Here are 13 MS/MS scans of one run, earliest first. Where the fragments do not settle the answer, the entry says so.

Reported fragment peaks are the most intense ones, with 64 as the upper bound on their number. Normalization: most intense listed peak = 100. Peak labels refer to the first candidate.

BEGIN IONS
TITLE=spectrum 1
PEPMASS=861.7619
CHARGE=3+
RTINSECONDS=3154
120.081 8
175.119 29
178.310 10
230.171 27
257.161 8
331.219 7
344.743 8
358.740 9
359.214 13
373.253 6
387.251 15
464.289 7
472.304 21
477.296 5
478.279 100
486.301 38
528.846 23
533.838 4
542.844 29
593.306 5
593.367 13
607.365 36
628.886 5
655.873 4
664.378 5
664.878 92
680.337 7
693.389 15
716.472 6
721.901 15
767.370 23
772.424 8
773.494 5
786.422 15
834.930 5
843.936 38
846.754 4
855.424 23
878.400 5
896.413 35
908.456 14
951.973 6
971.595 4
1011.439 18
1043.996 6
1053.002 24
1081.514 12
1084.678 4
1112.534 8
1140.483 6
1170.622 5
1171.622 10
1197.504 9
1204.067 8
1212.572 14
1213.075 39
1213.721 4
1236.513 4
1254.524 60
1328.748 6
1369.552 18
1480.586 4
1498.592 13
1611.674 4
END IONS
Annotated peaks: 120.081 (immonium F) | 175.119 (y1) | 230.171 (cleaved tag) | 257.161 (y2-NH3) | 331.219 (a1) | 358.740 (b2^2) | 359.214 (b1) | 387.251 (b3^2) | 477.296 (b5-H2O^2) | 478.279 (y4) | 486.301 (b5^2) | 533.838 (b6-H2O^2) | 542.844 (b6^2) | 593.306 (y5) | 607.365 (b7^2) | 655.873 (b8-H2O^2) | 664.878 (b8^2) | 680.337 (y6) | 693.389 (b9^2) | 716.472 (b2) | 721.901 (b10^2) | 767.370 (y7) | 773.494 (b3) | 786.422 (b11^2) | 834.930 (b12-H2O^2) | 843.936 (b12^2) | 855.424 (parent-H2O^3) | 878.400 (y8-H2O) | 896.413 (y8) | 908.456 (b13^2) | 951.973 (b14^2) | 971.595 (b5) | 1011.439 (y9) | 1043.996 (b16-H2O^2) | 1053.002 (b16^2) | 1081.514 (b17^2) | 1084.678 (b6) | 1112.534 (y19^2) | 1140.483 (y10) | 1197.504 (y11) | 1213.721 (b7) | 1236.513 (y12-H2O) | 1254.524 (y12) | 1328.748 (b8) | 1369.552 (y13) | 1480.586 (y14-H2O) | 1498.592 (y14) | 1611.674 (y15)
First choice: (tmt)-EK(tmt)GPTLEDGGEDESSDGFVR selected as M+1
Certainty: 99%
Modified residues: a TMT 6/10/11-plex tag on the N-terminus and a TMT 6/10/11-plex tag on K2

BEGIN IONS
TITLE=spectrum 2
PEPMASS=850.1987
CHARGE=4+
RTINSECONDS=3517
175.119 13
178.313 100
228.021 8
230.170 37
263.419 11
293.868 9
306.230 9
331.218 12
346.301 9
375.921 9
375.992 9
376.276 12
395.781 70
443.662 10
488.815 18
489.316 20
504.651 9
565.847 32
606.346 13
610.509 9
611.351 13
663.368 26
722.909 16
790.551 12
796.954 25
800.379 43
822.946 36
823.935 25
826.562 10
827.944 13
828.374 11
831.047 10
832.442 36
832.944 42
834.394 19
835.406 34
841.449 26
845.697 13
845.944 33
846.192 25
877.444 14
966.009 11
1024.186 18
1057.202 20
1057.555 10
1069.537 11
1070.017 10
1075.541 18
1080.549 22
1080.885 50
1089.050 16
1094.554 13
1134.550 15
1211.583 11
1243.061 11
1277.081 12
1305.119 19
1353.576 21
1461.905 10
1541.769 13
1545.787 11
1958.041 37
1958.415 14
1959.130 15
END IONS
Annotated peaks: 230.170 (cleaved tag) | 376.276 (y1) | 395.781 (y3^2) | 488.815 (y5^2) | 489.316 (y5^2 M+1) | 565.847 (b6^2) | 722.909 (b9^2) | 790.551 (y3) | 822.946 (b11^2) | 845.697 (parent-NH3^4) | 845.944 (parent-NH3^4 M+1) | 846.192 (parent-NH3^4 M+2) | 966.009 (b14^2) | 1069.537 (y16^2) | 1089.050 (b16^2)
First choice: (tmt)-VEVTK(tmt)DEGQAEATNMDEDADGK(tmt)K(tmt) selected as M+1
Certainty: 90%
Modified residues: a TMT 6/10/11-plex tag on the N-terminus, a TMT 6/10/11-plex tag on K5, a TMT 6/10/11-plex tag on K22 and a TMT 6/10/11-plex tag on K23

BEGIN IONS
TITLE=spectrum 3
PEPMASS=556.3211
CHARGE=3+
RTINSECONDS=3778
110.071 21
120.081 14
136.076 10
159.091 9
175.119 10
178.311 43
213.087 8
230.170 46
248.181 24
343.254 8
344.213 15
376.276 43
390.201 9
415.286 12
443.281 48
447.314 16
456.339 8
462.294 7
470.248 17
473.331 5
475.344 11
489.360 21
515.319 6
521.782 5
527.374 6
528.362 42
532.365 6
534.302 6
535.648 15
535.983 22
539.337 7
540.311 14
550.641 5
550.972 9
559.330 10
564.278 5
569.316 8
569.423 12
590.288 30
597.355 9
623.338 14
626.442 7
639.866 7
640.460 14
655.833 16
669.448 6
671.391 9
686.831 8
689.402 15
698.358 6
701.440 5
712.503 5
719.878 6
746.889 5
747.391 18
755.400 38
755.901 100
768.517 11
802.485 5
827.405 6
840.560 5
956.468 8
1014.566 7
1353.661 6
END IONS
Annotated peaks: 110.071 (immonium H) | 175.119 (y1) | 230.170 (cleaved tag) | 343.254 (b1) | 456.339 (b2) | 470.248 (y4) | 569.316 (y5) | 569.423 (b3) | 640.460 (b4) | 698.358 (y6) | 768.517 (b6) | 827.405 (y7)
First choice: (tmt)-ILIAAGAEEVGTHR selected as M+1
Certainty: 90%
Modified residues: a TMT 6/10/11-plex tag on the N-terminus

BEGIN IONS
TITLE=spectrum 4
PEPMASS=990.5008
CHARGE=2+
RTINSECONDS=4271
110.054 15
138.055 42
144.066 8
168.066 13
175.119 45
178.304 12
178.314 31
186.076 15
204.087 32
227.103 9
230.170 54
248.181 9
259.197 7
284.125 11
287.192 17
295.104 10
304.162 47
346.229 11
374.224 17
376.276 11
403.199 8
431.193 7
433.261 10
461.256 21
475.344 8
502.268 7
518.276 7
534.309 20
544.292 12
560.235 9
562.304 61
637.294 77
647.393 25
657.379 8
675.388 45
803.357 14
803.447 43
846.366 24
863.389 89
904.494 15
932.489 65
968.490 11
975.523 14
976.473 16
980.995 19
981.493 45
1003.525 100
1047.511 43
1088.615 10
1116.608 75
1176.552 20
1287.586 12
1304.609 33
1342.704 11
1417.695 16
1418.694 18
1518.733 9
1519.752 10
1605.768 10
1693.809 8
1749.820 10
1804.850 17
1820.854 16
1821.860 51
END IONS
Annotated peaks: 175.119 (y1) | 227.103 (int(PE)) | 230.170 (cleaved tag) | 259.197 (a1) | 284.125 (int(PEG)) | 287.192 (b1) | 304.162 (y2) | 346.229 (a2) | 374.224 (b2) | 431.193 (int(PEGF)) | 433.261 (a3) | 461.256 (b3) | 534.309 (a4) | 544.292 (b4-H2O) | 560.235 (int(PEGFE)) | 562.304 (b4) | 637.294 (y5) | 647.393 (a5) | 657.379 (b5-H2O) | 675.388 (b5) | 803.447 (b6) | 846.366 (y7-NH3) | 863.389 (y7) | 904.494 (a7) | 932.489 (b7) | 976.473 (y8) | 980.995 (parent-H2O^2) | 981.493 (parent-NH3^2) | 1003.525 (b8) | 1047.511 (y9) | 1088.615 (a9) | 1116.608 (b9) | 1176.552 (y10) | 1287.586 (y11-NH3) | 1304.609 (y11) | 1342.704 (b11) | 1417.695 (y12) | 1418.694 (y12 M+1) | 1518.733 (y13) | 1605.768 (y14)
First choice: (tmt)-GSSTIQEALPEGFEER selected as M+1
Certainty: 99%
Modified residues: a TMT 6/10/11-plex tag on the N-terminus

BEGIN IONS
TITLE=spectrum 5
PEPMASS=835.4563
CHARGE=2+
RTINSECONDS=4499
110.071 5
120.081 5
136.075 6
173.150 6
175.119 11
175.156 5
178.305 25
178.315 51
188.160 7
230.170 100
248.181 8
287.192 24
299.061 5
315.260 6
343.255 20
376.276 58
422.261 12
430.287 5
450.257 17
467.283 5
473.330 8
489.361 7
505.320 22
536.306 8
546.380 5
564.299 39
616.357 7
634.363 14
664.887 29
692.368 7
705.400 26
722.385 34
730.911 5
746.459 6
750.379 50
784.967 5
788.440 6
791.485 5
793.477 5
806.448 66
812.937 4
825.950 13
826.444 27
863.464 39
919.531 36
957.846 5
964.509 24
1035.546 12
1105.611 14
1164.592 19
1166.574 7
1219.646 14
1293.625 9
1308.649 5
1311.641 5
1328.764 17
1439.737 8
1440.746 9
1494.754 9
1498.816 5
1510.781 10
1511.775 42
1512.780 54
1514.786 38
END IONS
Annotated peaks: 136.075 (immonium Y) | 230.170 (cleaved tag) | 287.192 (b1) | 376.276 (y1) | 422.261 (a2) | 450.257 (b2) | 505.320 (y2) | 536.306 (a3) | 564.299 (b3) | 616.357 (y3-H2O) | 634.363 (y3) | 705.400 (y4) | 722.385 (a4) | 750.379 (b4) | 788.440 (y5-H2O) | 806.448 (y5) | 825.950 (parent-H2O^2) | 826.444 (parent-NH3^2) | 863.464 (b5) | 919.531 (y6) | 964.509 (b6) | 1035.546 (b7) | 1105.611 (y7) | 1164.592 (b8) | 1219.646 (y8) | 1293.625 (b9)
First choice: (tmt)-GYNWITAEEK(tmt) selected as M+1
Certainty: 99%
Modified residues: a TMT 6/10/11-plex tag on the N-terminus and a TMT 6/10/11-plex tag on K10

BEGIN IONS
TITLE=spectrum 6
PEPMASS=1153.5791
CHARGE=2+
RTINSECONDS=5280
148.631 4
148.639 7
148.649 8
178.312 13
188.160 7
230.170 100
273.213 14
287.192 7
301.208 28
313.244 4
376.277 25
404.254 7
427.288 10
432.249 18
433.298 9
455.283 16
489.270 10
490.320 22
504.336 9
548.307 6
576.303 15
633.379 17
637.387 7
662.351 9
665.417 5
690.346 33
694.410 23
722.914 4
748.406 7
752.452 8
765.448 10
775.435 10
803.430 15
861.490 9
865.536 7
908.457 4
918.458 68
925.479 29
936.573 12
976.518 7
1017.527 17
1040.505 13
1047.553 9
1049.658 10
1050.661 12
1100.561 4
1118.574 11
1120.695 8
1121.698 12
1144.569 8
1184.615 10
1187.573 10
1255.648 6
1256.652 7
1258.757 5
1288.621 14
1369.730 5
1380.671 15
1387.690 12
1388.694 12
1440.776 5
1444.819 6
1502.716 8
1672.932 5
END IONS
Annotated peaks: 230.170 (cleaved tag) | 273.213 (a1) | 301.208 (b1) | 376.277 (y1) | 404.254 (a2) | 432.249 (b2) | 489.270 (b3) | 490.320 (y2) | 548.307 (a4) | 576.303 (b4) | 637.387 (y3) | 662.351 (a5) | 690.346 (b5) | 694.410 (y4) | 765.448 (y5) | 775.435 (a6) | 803.430 (b6) | 908.457 (y6-NH3) | 918.458 (b7) | 925.479 (y6) | 1017.527 (b8) | 1040.505 (y7) | 1100.561 (b9-H2O) | 1118.574 (b9) | 1144.569 (parent-NH3^2) | 1187.573 (y8) | 1288.621 (y9) | 1380.671 (b11) | 1387.690 (y10) | 1388.694 (y10 M+1) | 1502.716 (y11)
First choice: (tmt)-AMGSNIDVTFDC(cam)AGFNK(tmt) selected as M+1
Certainty: 99%
Modified residues: a TMT 6/10/11-plex tag on the N-terminus, carbamidomethylation on C12 and a TMT 6/10/11-plex tag on K17

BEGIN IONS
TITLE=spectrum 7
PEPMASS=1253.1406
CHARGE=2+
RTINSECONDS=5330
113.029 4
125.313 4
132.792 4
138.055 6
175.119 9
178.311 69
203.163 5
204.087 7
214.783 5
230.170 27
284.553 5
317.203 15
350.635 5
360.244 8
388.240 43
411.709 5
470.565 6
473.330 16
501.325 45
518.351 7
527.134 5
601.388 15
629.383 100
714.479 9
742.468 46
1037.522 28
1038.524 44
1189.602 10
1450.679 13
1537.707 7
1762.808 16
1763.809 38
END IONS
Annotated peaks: 175.119 (y1) | 230.170 (cleaved tag) | 317.203 (b1) | 360.244 (a2) | 388.240 (b2) | 473.330 (a3) | 501.325 (b3) | 601.388 (a4) | 629.383 (b4) | 742.468 (b5) | 1037.522 (y9) | 1038.524 (y9 M+1) | 1762.808 (y16) | 1763.809 (y16 M+1)
First choice: (tmt)-SAIQLPESPAEDGNVGQMLYR selected as M+1
Certainty: 90%
Modified residues: a TMT 6/10/11-plex tag on the N-terminus

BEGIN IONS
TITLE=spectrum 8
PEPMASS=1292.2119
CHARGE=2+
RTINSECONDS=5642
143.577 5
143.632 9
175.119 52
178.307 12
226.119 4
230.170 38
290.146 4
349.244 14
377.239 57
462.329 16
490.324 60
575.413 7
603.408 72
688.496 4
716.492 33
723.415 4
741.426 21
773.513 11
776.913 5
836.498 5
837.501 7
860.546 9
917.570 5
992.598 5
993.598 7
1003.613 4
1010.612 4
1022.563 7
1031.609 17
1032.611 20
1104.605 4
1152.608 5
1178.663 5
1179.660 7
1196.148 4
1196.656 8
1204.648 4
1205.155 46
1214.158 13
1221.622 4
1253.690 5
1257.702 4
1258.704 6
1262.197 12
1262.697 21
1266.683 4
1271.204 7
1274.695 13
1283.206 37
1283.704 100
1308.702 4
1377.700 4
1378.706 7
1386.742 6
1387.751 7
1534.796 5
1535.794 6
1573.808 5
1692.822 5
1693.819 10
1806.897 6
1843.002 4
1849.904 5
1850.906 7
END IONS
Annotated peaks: 175.119 (y1) | 226.119 (int(PQ)) | 230.170 (cleaved tag) | 290.146 (y2) | 349.244 (a1) | 377.239 (b1) | 462.329 (a2) | 490.324 (b2) | 575.413 (a3) | 603.408 (b3) | 688.496 (a4) | 716.492 (b4) | 723.415 (y6-H2O) | 741.426 (y6) | 773.513 (b5) | 860.546 (b6) | 917.570 (b7) | 992.598 (y8-H2O) | 993.598 (y8-H2O M+1) | 1003.613 (a8) | 1010.612 (y8) | 1031.609 (b8) | 1032.611 (b8 M+1) | 1178.663 (y10-H2O) | 1179.660 (y10-NH3) | 1196.148 (b20-NH3^2) | 1196.656 (b20-NH3^2 M+1) | 1204.648 (b20^2) | 1205.155 (b20^2 M+1) | 1257.702 (b10) | 1258.704 (b10 M+1) | 1283.206 (parent-NH3^2) | 1283.704 (parent-NH3^2 M+1) | 1308.702 (y11-NH3) | 1386.742 (b11) | 1387.751 (b11 M+1) | 1534.796 (y13-NH3) | 1535.794 (y13-NH3 M+1) | 1849.904 (y17-NH3) | 1850.906 (y17-NH3 M+1)
First choice: (tmt)-FILIGSGNPEEGELRPQLLDR selected as M+1
Certainty: 98%
Modified residues: a TMT 6/10/11-plex tag on the N-terminus

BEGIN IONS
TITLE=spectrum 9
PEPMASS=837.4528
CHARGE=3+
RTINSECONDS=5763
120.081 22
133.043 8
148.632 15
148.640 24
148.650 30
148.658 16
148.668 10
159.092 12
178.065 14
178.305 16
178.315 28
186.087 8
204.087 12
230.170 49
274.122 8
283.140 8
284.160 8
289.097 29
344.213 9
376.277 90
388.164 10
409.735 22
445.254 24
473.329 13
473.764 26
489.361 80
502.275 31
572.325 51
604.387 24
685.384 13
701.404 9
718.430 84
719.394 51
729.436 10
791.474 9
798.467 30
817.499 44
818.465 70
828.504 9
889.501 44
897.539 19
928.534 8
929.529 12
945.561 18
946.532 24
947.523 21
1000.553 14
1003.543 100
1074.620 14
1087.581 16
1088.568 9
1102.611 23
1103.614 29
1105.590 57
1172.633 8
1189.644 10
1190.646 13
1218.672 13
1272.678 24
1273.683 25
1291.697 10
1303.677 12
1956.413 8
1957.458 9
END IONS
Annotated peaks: 120.081 (immonium F) | 133.043 (immonium C(cam)) | 186.087 (int(AGG)) | 230.170 (cleaved tag) | 274.122 (int(IC(cam))) | 289.097 (int(C(cam)Q)) | 344.213 (b1) | 376.277 (y1) | 388.164 (int(C(cam)QV)) | 489.361 (y2) | 572.325 (b3) | 604.387 (y3) | 701.404 (y4-NH3) | 718.430 (y4) | 719.394 (b4) | 817.499 (y5) | 818.465 (b5) | 889.501 (b6) | 928.534 (y6-NH3) | 929.529 (y6-NH3 M+1) | 945.561 (y6) | 1003.543 (b8) | 1074.620 (a9) | 1087.581 (y7-H2O) | 1088.568 (y7-NH3) | 1102.611 (b9) | 1103.614 (b9 M+1) | 1105.590 (y7) | 1189.644 (b10) | 1190.646 (b10 M+1) | 1218.672 (y8) | 1272.678 (b11-H2O) | 1273.683 (b11-H2O M+1)
First choice: (tmt)-NLDFVAGGVSTIC(cam)QVNDLK(tmt) selected as M+2
Certainty: 90%
Modified residues: a TMT 6/10/11-plex tag on the N-terminus, carbamidomethylation on C13 and a TMT 6/10/11-plex tag on K19

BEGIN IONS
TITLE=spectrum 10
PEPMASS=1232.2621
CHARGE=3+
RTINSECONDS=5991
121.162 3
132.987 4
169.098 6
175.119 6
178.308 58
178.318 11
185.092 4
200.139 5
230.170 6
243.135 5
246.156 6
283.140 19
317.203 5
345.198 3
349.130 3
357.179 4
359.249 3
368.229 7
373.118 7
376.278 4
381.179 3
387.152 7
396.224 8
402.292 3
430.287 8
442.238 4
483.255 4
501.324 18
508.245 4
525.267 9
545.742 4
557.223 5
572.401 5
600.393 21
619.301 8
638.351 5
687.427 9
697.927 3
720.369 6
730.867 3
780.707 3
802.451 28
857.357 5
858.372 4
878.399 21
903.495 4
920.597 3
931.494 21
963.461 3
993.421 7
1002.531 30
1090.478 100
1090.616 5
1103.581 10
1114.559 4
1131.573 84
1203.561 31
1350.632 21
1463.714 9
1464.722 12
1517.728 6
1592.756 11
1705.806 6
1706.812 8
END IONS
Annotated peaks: 169.098 (int(PA)) | 175.119 (y1) | 185.092 (int(PS)) | 230.170 (cleaved tag) | 243.135 (int(IE)) | 246.156 (y2) | 283.140 (int(PAN)) | 317.203 (b1) | 357.179 (int(NIE)) | 373.118 (int(PDC(cam))) | 387.152 (int(PSSD)) | 396.224 (int(PANI)) | 402.292 (a2) | 430.287 (b2) | 442.238 (y4-NH3) | 501.324 (b3) | 525.267 (int(PANIE)) | 545.742 (y9^2) | 572.401 (a4) | 600.393 (b4) | 619.301 (y5) | 638.351 (int(PANIEL)) | 687.427 (b5) | 802.451 (b6) | 878.399 (y7) | 903.495 (a7) | 931.494 (b7) | 993.421 (y8) | 1002.531 (b8) | 1090.478 (y9) | 1103.581 (a9) | 1131.573 (b9) | 1203.561 (y10) | 1350.632 (y11) | 1463.714 (y12) | 1464.722 (y12 M+1) | 1517.728 (b13) | 1592.756 (y13) | 1705.806 (b15) | 1706.812 (b15 M+1)
First choice: (tmt)-SLAVSDEAEPSSDTSPANIELFLPDC(cam)VC(cam)NVAR selected as M+2
Certainty: 95%
Modified residues: a TMT 6/10/11-plex tag on the N-terminus, carbamidomethylation on C26 and carbamidomethylation on C28

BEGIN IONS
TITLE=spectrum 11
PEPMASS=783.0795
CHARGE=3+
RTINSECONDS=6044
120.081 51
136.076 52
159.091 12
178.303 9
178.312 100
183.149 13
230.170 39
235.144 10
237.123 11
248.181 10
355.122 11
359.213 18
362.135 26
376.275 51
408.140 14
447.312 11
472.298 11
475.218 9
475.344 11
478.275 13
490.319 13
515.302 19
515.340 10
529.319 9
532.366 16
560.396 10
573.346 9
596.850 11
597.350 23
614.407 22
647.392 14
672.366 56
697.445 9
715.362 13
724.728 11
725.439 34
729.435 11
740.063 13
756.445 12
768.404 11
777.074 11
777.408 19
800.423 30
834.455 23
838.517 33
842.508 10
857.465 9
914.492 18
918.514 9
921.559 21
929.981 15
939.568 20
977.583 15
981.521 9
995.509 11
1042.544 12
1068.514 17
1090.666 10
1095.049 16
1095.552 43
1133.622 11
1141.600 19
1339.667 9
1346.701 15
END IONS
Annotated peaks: 120.081 (immonium F) | 230.170 (cleaved tag) | 355.122 (y3) | 359.213 (b1) | 472.298 (b2) | 573.346 (b3) | 777.074 (parent-H2O^3) | 777.408 (parent-NH3^3) | 834.455 (b5) | 981.521 (b6)
First choice: (tmt)-EITFNFPTIDK(tmt)LDGQE + a sodium ion in place of a proton (+21.982 Da) (site open)
Certainty: 30%

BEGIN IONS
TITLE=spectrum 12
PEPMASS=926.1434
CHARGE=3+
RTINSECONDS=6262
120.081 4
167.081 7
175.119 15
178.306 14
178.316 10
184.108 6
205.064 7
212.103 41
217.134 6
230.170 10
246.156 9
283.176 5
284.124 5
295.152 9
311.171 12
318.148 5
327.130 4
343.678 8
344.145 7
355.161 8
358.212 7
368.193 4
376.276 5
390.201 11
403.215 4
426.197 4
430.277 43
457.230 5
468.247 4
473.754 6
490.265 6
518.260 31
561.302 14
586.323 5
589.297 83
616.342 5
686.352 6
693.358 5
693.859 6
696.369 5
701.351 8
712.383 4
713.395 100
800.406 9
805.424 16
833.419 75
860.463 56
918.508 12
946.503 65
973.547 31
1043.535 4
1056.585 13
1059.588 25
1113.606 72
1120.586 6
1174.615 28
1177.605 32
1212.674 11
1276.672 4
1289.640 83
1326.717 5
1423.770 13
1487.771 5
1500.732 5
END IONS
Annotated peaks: 120.081 (immonium F) | 175.119 (y1) | 184.108 (int(PN-CO)) | 205.064 (int(GM(ox))) | 212.103 (int(PN)) | 230.170 (cleaved tag) | 246.156 (y2) | 284.124 (int(PAD)) | 311.171 (int(PNV)) | 318.148 (int(GM(ox)L)) | 327.130 (int(DPN)) | 344.145 (int(LDD)) | 355.161 (int(PADA)) | 358.212 (int(PFL)) | 368.193 (int(PNVG)) | 390.201 (b1) | 426.197 (int(DPNV)) | 430.277 (y4) | 457.230 (int(LLDD)) | 468.247 (int(PADAI)) | 490.265 (a2) | 518.260 (b2) | 561.302 (a3) | 586.323 (int(PFLLD)) | 589.297 (b3) | 616.342 (y6) | 686.352 (b4) | 696.369 (y7-NH3) | 701.351 (int(PFLLDD)) | 713.395 (y7) | 805.424 (a5) | 833.419 (b5) | 860.463 (y8) | 918.508 (a6) | 946.503 (b6) | 973.547 (y9) | 1056.585 (y10-CH4SO) | 1059.588 (b7) | 1113.606 (y11-CH4SO) | 1120.586 (y10) | 1174.615 (b8) | 1177.605 (y11) | 1212.674 (y12-CH4SO) | 1276.672 (y12) | 1289.640 (b9) | 1326.717 (y13-CH4SO) | 1423.770 (y14-CH4SO) | 1487.771 (y14) | 1500.732 (b11)
First choice: (tmt)-C(cam)QAPFLLDDPNVGM(ox)LFPADAIAR
Certainty: 75%
Lower-ranked matches: (tmt)-C(cam)QAPFLLDDPNVGM(ox)IFPADAIAR, 25%
Mass alone cannot separate the I and L versions.

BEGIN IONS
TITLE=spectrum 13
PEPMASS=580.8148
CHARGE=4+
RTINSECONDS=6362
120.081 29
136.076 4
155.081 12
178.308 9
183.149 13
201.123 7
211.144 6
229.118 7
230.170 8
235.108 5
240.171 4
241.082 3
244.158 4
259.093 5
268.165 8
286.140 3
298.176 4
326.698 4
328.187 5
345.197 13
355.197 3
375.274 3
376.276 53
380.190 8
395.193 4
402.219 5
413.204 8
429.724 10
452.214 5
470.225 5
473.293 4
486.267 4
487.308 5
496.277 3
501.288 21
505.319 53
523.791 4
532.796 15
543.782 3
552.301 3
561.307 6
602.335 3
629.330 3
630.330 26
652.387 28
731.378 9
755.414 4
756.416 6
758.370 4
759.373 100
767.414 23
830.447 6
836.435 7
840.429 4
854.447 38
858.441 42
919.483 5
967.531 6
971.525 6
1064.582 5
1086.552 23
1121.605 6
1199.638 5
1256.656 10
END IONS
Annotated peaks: 120.081 (immonium F) | 155.081 (int(GP)) | 183.149 (int(PL-CO)) | 201.123 (int(LS)) | 211.144 (int(PL)) | 229.118 (int(VE)) | 230.170 (cleaved tag) | 241.082 (int(EE-H2O)) | 244.158 (y2-H2O^2) | 259.093 (int(EE)) | 268.165 (int(LGP)) | 286.140 (int(GVE)) | 298.176 (int(PLS)) | 326.698 (y3^2) | 328.187 (int(VLD)) | 345.197 (b1) | 355.197 (int(GPLS)) | 376.276 (y1) | 402.219 (b2) | 413.204 (int(PLSD)) | 473.293 (a3) | 487.308 (y2-H2O) | 501.288 (b3) | 505.319 (y2) | 523.791 (y7-H2O^2) | 532.796 (y7^2) | 552.301 (y8-H2O^2) | 561.307 (y8^2) | 602.335 (a4) | 630.330 (b4) | 652.387 (y3) | 731.378 (a5) | 759.373 (b5) | 767.414 (y4) | 830.447 (a6) | 836.435 (y5-H2O) | 840.429 (b6-H2O) | 854.447 (y5) | 858.441 (b6) | 967.531 (y6) | 971.525 (b7) | 1064.582 (y7) | 1086.552 (b8) | 1121.605 (y8) | 1199.638 (b9) | 1256.656 (b10)
First choice: (tmt)-N(deam)GVEEVLDLGPLSDFEK(tmt)
Certainty: 99%
Modified residues: a TMT 6/10/11-plex tag on the N-terminus, deamidation on N1 and a TMT 6/10/11-plex tag on K17
Error: +2.1 ppm

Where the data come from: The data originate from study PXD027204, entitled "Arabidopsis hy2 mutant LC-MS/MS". The material is from Arabidopsis thaliana. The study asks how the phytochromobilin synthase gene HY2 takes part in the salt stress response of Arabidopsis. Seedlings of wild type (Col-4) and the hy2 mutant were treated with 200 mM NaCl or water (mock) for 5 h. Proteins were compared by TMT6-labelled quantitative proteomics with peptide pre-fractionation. Protein cleavage by trypsin. Spectra were recorded on Orbitrap Fusion Lumos using HCD fragmentation.